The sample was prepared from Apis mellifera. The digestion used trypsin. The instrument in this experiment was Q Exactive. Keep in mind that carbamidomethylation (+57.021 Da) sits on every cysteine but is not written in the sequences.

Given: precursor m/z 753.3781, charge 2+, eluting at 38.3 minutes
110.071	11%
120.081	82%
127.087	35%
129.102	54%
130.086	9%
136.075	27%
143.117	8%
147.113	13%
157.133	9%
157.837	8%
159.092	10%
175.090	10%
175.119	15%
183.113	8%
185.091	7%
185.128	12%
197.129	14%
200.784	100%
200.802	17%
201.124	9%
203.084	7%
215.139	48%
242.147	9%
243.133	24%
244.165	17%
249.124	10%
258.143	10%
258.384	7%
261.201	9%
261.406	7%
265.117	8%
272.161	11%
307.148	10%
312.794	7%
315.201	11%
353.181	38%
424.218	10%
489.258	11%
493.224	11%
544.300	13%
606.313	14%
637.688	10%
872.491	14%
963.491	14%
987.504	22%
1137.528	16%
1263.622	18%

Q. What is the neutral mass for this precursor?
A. 1504.742 Da; that is (m/z − 1.00728) times 2.

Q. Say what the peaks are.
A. y1 +K = 147.113, y2 +P = 244.165, y3 +A = 315.201, y5 +TQ = 544.300, y8 +SQL = 872.491, y9 +D = 987.504, y11 +FE = 1263.622, b2 +EL = 243.133, y1-18 = 129.102, y1-17 = 130.086, a2 = 215.139, immonium F = 120.081

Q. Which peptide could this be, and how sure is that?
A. ELFEDSQLTQAPK
Probability: 99%
Not ruled out: none in contention

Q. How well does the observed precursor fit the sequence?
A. Error in ppm: +0.5 (calculated m/z 753.3777).

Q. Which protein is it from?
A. ATPase family AAA domain-containing protein 1-B (411858, A0A7M7TFE4), residues 121 to 133.

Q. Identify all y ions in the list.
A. y1, y2, y3, y5, y8, y9 and y11.